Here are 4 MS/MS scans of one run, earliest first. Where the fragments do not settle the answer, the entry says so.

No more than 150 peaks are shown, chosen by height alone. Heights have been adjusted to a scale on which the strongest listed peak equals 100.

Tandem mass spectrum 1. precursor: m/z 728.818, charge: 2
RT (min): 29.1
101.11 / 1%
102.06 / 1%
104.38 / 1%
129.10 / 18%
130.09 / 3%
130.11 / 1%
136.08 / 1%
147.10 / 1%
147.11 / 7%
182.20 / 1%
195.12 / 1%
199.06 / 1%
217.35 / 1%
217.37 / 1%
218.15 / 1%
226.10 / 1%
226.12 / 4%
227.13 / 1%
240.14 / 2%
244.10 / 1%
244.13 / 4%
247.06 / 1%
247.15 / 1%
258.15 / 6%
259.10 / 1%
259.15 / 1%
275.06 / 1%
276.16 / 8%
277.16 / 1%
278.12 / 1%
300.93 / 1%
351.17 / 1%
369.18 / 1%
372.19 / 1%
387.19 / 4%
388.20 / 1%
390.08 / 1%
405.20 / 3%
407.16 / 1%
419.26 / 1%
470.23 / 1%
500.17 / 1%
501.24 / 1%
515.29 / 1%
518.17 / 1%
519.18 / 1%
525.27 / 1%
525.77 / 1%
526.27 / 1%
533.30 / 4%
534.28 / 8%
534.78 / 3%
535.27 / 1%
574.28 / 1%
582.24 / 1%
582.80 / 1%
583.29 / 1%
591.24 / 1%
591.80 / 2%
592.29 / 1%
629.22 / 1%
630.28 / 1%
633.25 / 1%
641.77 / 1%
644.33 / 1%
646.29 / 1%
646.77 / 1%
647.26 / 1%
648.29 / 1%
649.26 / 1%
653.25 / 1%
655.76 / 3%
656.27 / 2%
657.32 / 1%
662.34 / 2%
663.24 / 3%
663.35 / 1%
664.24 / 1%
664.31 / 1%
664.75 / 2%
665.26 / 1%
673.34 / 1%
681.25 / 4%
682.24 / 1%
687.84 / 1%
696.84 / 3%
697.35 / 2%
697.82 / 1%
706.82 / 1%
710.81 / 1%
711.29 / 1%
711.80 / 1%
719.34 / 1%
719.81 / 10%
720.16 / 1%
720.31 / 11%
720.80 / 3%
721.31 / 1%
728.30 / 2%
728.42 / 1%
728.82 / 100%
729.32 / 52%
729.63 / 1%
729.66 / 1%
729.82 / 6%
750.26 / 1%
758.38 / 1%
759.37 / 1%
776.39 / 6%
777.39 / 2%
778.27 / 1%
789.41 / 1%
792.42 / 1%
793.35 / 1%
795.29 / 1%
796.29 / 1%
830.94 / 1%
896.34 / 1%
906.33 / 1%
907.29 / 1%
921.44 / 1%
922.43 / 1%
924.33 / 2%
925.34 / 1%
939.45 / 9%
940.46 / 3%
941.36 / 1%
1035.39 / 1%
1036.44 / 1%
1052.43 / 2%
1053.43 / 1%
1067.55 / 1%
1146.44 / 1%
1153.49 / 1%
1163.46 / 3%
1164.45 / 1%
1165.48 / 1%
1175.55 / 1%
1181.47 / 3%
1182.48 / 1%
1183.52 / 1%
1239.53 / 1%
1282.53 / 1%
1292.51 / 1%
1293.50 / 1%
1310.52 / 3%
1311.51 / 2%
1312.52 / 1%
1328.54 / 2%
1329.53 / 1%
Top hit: C[Pyro-carbamidomethyl]MDKYNEKEEK
Confidence: 0.75
Marked peaks: 147.11 [y1], 276.16 [y2], 405.20 [y3], 533.30 [y4], 662.34 [y5], 776.39 [y6], 939.45 [y7], 470.23 [y7++], 1067.55 [y8], 534.28 [y8++], 591.80 [y9++], 657.32 [y10++], 275.06 [b2], 390.08 [b3], 681.25 [b5], 795.29 [b6], 924.33 [b7], 1052.43 [b8], 1181.47 [b9], 591.24 [b9++], 1310.52 [b10], 655.76 [b10++], 129.10 [y1-H2O], 130.09 [y1-NH3], 258.15 [y2-H2O], 387.19 [y3-H2O], 515.29 [y4-H2O], 644.33 [y5-H2O], 758.38 [y6-H2O], 759.37 [y6-NH3], 921.44 [y7-H2O], 922.43 [y7-NH3], 525.27 [y8-H2O++], 525.77 [y8-NH3++], 583.29 [y9-NH3++], 500.17 [b4-H2O], 663.24 [b5-H2O], 778.27 [b6-NH3], 906.33 [b7-H2O], 1035.39 [b8-NH3], 1163.46 [b9-H2O], 582.24 [b9-H2O++], 1292.51 [b10-H2O], 1293.50 [b10-NH3], 247.06 [a2], 653.25 [a5], 896.34 [a7], 1153.49 [a9], 1282.53 [a10], 719.81 [parent-H2O++], 720.31 [parent-NH3++], 728.82 [parent++], 244.10 [int NE], 244.13 [int DK], 259.10 [int EE], 278.12 [int YN], 372.19 [int NEK], 407.16 [int YNE], 501.24 [int NEKE], 101.11 [K immonium], 102.06 [E immonium], 136.08 [Y immonium], 130.11 [y1-H2O 13C], 259.15 [y2-H2O 13C], 277.16 [y2 13C], 388.20 [y3-H2O 13C], 526.27 [y8-NH3++ 13C], 534.78 [y8++ 13C], 656.27 [b10++ 13C], 663.35 [y5 13C], 664.24 [b5-H2O 13C], 720.80 [parent-NH3++ 13C], 721.31 [parent-NH3++ 13C2], 729.32 [parent++ 13C], 729.82 [parent++ 13C2], 777.39 [y6 13C], 796.29 [b6 13C], 925.34 [b7 13C], 940.46 [y7 13C], 1164.45 [b9-H2O 13C], 1182.48 [b9 13C], 1311.51 [b10 13C], 1312.52 [b10 13C2]

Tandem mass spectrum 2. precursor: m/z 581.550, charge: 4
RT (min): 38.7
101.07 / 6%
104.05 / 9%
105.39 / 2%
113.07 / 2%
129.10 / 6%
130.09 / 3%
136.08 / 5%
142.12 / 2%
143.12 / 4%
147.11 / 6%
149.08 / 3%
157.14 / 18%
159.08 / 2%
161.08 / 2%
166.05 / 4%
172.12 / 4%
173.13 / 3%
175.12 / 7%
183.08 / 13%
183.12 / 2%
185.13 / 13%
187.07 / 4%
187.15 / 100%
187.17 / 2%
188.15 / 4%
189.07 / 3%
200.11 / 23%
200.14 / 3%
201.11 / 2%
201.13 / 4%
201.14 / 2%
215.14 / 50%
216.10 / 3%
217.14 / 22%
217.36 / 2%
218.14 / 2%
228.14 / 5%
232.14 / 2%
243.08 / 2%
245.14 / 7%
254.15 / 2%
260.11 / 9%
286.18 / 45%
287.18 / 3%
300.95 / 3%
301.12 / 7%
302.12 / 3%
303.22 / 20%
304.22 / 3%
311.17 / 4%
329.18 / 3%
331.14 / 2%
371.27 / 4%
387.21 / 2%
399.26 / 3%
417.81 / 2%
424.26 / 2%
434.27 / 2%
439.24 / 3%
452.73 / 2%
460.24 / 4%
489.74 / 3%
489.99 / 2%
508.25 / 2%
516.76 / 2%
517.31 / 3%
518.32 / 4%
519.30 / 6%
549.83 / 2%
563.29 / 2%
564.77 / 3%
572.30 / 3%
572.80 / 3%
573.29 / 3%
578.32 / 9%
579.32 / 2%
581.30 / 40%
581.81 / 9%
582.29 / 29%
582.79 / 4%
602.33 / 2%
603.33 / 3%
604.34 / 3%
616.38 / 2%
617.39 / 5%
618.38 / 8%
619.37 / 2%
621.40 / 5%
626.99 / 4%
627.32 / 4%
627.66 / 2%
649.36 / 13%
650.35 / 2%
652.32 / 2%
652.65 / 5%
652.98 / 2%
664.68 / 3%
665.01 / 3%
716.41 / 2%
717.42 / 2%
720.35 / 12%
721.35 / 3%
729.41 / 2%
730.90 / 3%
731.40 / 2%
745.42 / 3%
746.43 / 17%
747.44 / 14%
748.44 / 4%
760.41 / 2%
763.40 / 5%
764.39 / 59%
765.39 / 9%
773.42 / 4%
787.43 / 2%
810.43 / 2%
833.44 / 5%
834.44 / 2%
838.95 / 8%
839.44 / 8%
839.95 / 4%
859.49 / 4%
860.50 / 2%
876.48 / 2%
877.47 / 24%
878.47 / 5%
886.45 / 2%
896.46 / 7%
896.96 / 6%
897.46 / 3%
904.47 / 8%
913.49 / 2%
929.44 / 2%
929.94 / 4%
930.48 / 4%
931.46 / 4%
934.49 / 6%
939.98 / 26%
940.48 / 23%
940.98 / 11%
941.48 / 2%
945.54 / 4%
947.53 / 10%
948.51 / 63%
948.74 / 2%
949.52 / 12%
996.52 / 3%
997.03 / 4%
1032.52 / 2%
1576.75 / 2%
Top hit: AQMLSDGTERPNYLQVTDKR at M+1
Confidence: 0.99
Order not shown by the fragments: A1-Q2, T8-Y13, Q15-V16, T17-D18
Marked peaks: 175.12 [y1], 303.22 [y2], 519.30 [y4], 746.43 [y6], 859.49 [y7], 810.43 [y13++], 838.95 [y14++], 896.46 [y15++], 939.98 [y16++], 626.99 [y16+++], 996.52 [y17++], 664.68 [y17+++], 200.11 [b2], 331.14 [b3], 1576.75 [b14], 729.41 [y6-NH3], 931.46 [y16-NH3++], 183.08 [b2-NH3], 581.30 [parent++++], 101.07 [Q immonium], 104.05 [M immonium], 136.08 [Y immonium], 201.11 [b2 13C], 304.22 [y2 13C], 665.01 [y17+++ 13C], 747.44 [y6 13C], 748.44 [y6 13C2], 896.96 [y15++ 13C], 897.46 [y15++ 13C2], 940.48 [y16++ 13C], 940.98 [y16++ 13C2], 941.48 [y16++ 13C3]

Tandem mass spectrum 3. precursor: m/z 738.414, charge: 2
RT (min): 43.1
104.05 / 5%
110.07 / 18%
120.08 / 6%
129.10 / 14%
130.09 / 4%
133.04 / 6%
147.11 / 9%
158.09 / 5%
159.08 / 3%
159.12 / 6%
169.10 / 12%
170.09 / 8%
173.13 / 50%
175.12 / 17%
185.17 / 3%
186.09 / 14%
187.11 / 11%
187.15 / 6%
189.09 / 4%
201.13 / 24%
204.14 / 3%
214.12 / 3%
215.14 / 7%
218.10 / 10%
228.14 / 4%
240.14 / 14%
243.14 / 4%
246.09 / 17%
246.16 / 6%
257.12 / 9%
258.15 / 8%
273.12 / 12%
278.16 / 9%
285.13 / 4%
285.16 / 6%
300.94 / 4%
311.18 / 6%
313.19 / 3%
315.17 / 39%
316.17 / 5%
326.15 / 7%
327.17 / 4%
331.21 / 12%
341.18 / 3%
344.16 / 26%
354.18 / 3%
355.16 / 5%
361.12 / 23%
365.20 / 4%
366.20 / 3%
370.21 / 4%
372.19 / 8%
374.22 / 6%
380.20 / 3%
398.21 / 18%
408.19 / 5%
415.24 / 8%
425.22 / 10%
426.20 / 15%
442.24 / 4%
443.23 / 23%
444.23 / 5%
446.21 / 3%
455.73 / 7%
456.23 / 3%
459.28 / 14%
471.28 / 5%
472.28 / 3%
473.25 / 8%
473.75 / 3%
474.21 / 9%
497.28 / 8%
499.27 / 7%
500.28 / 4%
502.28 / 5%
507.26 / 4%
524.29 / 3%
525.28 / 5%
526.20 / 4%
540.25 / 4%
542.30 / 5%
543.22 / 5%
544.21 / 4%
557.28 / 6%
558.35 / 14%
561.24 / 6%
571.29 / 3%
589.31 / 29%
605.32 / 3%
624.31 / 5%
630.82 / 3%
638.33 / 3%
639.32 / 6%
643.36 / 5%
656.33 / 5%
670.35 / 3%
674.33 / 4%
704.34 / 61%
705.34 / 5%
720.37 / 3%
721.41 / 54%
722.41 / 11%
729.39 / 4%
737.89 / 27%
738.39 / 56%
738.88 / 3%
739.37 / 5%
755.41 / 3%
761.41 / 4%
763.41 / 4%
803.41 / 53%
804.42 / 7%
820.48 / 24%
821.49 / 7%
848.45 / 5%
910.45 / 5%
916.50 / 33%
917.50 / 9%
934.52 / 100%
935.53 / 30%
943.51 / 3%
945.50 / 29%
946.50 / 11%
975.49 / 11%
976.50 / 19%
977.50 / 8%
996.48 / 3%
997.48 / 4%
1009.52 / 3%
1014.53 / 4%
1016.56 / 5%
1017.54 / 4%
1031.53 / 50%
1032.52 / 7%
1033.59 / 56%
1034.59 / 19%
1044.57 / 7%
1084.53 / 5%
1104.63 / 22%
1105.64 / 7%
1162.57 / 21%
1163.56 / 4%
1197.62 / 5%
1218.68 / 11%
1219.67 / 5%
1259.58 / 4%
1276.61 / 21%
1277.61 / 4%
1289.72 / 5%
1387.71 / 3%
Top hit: VSANAVNVYVQGVR
Confidence: 0.99
Termini: one end was not made by the enzyme
Order not shown by the fragments: V1-S2, G12-V13
Marked peaks: 175.12 [y1], 331.21 [y3], 459.28 [y4], 558.35 [y5], 721.41 [y6], 820.48 [y7], 934.52 [y8], 1033.59 [y9], 1104.63 [y10], 1218.68 [y11], 1289.72 [y12], 187.11 [b2], 258.15 [b3], 372.19 [b4], 443.23 [b5], 542.30 [b6], 158.09 [y1-NH3], 442.24 [y4-NH3], 1016.56 [y9-NH3], 169.10 [b2-H2O], 240.14 [b3-H2O], 354.18 [b4-H2O], 355.16 [b4-NH3], 425.22 [b5-H2O], 426.20 [b5-NH3], 524.29 [b6-H2O], 525.28 [b6-NH3], 638.33 [b7-H2O], 639.32 [b7-NH3], 159.12 [a2], 415.24 [a5], 273.12 [int SAN], 285.16 [int NAV], 313.19 [int VNV], 344.16 [int SANA], 722.41 [y6 13C], 821.49 [y7 13C], 935.53 [y8 13C], 1034.59 [y9 13C], 1105.64 [y10 13C], 1219.67 [y11 13C]

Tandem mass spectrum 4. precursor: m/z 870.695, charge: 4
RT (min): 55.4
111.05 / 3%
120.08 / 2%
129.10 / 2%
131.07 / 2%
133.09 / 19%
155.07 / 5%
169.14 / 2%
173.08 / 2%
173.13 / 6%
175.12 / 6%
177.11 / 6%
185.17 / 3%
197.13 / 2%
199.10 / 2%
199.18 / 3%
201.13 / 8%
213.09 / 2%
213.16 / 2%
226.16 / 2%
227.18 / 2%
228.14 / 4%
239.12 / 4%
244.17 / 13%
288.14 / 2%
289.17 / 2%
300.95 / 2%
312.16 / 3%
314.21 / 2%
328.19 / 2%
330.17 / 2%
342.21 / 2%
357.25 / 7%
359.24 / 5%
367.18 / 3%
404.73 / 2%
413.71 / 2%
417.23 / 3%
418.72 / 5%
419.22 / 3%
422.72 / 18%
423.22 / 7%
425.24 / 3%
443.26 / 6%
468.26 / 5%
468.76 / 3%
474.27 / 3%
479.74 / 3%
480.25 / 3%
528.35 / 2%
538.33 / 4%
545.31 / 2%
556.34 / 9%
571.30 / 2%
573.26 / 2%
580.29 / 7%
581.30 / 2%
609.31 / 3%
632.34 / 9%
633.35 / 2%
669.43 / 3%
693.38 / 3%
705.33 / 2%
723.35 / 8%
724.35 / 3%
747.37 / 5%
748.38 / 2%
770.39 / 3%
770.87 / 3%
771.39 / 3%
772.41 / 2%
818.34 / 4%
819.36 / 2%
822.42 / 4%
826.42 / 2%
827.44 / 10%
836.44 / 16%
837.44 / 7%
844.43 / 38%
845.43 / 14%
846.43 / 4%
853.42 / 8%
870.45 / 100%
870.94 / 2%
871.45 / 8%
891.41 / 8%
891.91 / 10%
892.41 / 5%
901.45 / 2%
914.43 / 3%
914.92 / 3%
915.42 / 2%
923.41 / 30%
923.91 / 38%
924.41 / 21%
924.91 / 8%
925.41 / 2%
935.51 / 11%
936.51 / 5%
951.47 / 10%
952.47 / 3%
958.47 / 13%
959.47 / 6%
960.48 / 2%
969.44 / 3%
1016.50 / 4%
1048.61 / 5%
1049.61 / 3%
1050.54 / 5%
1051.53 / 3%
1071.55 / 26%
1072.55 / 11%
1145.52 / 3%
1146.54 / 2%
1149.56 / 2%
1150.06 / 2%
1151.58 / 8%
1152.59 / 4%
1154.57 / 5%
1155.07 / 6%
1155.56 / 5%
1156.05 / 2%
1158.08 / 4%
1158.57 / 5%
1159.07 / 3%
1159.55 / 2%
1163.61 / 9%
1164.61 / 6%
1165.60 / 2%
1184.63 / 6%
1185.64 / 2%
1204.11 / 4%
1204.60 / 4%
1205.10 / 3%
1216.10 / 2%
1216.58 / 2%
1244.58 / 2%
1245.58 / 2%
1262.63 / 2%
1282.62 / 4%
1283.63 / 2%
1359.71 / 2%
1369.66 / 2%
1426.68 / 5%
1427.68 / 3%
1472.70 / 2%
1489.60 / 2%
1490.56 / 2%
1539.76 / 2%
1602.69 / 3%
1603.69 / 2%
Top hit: THQLENIVIDPVMVC[Carbamidomethyl]KGEDEVLNPDSADALR at M+2
Confidence: 0.99
Order not shown by the fragments: T1-H2, L4-E5, I9-E20, A29-L30
Marked peaks: 175.12 [y1], 359.24 [y3], 474.27 [y4], 545.31 [y5], 632.34 [y6], 747.37 [y7], 844.43 [y8], 422.72 [y8++], 958.47 [y9], 479.74 [y9++], 1071.55 [y10], 239.12 [b2], 367.18 [b3], 609.31 [b5], 723.35 [b6], 836.44 [b7], 418.72 [b7++], 935.51 [b8], 468.26 [b8++], 1154.57 [b20++], 1204.11 [b21++], 413.71 [y8-H2O++], 1149.56 [y21-NH3++], 312.16 [int DPV], 342.21 [int EVL], 425.24 [int VIDP], 419.22 [b7++ 13C], 423.22 [y8++ 13C], 468.76 [b8++ 13C], 633.35 [y6 13C], 724.35 [b6 13C], 748.38 [y7 13C], 837.44 [b7 13C], 845.43 [y8 13C], 846.43 [y8 13C2], 936.51 [b8 13C], 959.47 [y9 13C], 960.48 [y9 13C2], 1072.55 [y10 13C], 1150.06 [y21-NH3++ 13C], 1155.07 [b20++ 13C], 1155.56 [b20++ 13C2], 1156.05 [b20++ 13C3], 1204.60 [b21++ 13C], 1205.10 [b21++ 13C2]

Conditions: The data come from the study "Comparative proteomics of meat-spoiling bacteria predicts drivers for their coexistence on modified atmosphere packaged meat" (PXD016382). Sample conditions: material: bacterial cells; medium: meat simulation medium; time: exponential growth phase. The enzyme used for digestion was trypsin. Setup: Q Exactive HF-X, HCD.